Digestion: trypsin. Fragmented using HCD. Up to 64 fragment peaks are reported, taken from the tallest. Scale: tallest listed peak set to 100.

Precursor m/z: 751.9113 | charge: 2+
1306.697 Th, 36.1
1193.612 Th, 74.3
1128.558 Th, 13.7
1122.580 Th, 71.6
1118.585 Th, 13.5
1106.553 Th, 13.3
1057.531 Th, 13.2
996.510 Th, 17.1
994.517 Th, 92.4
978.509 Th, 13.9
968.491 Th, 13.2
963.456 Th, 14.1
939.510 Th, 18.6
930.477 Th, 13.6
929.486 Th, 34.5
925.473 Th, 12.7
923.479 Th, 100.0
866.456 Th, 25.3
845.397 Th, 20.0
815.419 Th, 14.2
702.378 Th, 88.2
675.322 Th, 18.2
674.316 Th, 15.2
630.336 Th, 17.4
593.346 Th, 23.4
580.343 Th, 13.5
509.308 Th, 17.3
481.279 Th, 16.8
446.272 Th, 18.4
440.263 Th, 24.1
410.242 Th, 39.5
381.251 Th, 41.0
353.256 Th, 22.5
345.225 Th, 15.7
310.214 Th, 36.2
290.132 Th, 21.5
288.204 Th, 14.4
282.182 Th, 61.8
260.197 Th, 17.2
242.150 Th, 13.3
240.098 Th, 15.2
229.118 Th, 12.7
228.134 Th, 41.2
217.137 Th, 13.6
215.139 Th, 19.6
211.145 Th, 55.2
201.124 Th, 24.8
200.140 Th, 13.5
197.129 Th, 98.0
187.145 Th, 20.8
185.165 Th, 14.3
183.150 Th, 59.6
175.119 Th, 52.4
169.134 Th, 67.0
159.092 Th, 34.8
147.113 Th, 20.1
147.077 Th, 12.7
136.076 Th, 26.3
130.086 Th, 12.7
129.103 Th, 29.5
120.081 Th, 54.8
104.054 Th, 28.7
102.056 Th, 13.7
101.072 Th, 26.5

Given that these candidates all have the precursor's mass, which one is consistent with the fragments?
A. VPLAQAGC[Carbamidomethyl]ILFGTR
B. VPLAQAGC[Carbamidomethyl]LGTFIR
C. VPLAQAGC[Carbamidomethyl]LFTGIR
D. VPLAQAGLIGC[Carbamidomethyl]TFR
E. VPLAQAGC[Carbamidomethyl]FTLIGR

C, VPLAQAGC[Carbamidomethyl]LFTGIR. b and y ions matched in the spectrum: 14 for A, 15 for B, 17 for C, 13 for D and 14 for E.

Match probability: 99%
Annotation:
immonium Q: 101.072
immonium F: 120.081
a2: 169.134
y1: 175.119
int. PL-CO: 183.150
b2: 197.129
int. PL: 211.145
int. PLA: 282.182
y2: 288.204
b3: 310.214
y3: 345.225
a4: 353.256
b4: 381.251
int. PLAQ: 410.242
y4: 446.272
int. PLAQA: 481.279
b5: 509.308
b6: 580.343
y5: 593.346
y13^2: 702.378
y7: 866.456
y8: 923.479
y9: 994.517
y10: 1122.580
y11: 1193.612
y12: 1306.697